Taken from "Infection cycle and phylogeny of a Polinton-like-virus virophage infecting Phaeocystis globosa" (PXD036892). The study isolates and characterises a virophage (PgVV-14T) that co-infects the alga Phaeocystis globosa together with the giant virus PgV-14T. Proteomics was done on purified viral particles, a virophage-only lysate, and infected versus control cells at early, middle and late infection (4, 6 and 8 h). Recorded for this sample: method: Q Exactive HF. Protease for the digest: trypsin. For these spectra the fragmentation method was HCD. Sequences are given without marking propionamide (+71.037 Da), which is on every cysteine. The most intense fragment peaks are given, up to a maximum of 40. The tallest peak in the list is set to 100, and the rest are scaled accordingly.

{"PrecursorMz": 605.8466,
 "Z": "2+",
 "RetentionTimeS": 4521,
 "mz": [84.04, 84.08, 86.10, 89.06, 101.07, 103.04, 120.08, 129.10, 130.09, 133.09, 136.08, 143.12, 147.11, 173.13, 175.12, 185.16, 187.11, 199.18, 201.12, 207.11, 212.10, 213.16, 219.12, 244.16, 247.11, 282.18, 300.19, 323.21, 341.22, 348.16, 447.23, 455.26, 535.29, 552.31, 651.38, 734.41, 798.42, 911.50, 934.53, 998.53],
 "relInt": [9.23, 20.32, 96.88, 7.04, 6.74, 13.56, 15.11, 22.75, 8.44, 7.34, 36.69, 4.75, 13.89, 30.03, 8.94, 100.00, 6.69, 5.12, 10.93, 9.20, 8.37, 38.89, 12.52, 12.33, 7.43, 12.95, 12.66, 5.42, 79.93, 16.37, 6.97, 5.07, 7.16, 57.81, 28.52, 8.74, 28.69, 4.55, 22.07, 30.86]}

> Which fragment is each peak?
y1 +K	147.11
y2 +P	244.16
y3 +P	341.22
y4 +N	455.26
y5 +P	552.31
y6 +V	651.38
y7 +M[+15.9949]	798.42
y8 +L	911.50
y9 +S	998.53
b2 +LV	213.16
b3 +S	300.19
y1-H2O	129.10
y1-NH3	130.09
y3-H2O	323.21
y5-NH3	535.29
y7-CH4SO	734.41
y9-CH4SO	934.53
b3-H2O	282.18
a2	185.16
internal SL-CO	173.13
internal VS	187.11
internal SL	201.12
internal PN	212.10
internal M[+15.9949]V-CO	219.12
internal M[+15.9949]V	247.11
internal SLM[+15.9949]	348.16
internal VSLM[+15.9949]	447.23
imm K-NH3	84.08
imm L/I	86.10

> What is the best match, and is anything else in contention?
LVSLM[+15.9949]VPNPPK
Estimated confidence: firm, 99%
Lower-ranked matches: -